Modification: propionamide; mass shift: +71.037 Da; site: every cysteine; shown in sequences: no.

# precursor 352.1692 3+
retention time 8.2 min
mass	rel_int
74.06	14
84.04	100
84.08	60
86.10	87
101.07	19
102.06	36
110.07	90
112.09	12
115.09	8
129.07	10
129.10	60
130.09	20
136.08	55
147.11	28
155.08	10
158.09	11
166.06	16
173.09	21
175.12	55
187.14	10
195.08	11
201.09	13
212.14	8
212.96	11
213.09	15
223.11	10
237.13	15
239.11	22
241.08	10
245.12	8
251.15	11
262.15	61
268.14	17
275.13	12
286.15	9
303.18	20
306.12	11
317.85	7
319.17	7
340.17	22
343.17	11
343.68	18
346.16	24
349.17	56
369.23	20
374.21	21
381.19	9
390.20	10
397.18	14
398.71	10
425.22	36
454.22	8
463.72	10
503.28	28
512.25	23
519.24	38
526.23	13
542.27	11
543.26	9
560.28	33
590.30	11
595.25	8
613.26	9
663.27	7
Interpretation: QREESYSR (prob. 0.99)
Modified residues: none | Formula: C42H67N15O17 | Theoretical neutral mass: 1053.4839 Da | Bond coverage: 5 of 7 | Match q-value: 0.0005 | Protein match: Splicing factor proline and glutamine rich (SFPQ, E1BQ37) | Organism: Bos taurus | Precursor neutral mass: 1053.486 Da | Stretches of unproven order: R2-E4
What each peak is: 84.04: Imm-E-H2O, 262.15: y2, 136.08: Imm-Y, 175.12: y1, 102.06: Imm-E, 425.22: y3, 346.16: parent-H2O+++, 512.25: y4, 101.07: a1, 268.14: b2-NH3, 397.18: b6++, 526.23: b4-NH3, 112.09: Imm-R-NH3, 158.09: y1-NH3, 463.72: y7++, 613.26: b5-NH3, 543.26: b4, 245.12: y2-NH3

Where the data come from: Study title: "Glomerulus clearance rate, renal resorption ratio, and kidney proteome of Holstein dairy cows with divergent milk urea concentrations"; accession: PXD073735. The sample material stems from Bos taurus. The sample: strain: German Holstein; material: kidney cortex and medulla; medium: total mixed ration, 15% crude protein. Digestion enzyme: trypsin. Acquisition instrument: Q Exactive HF.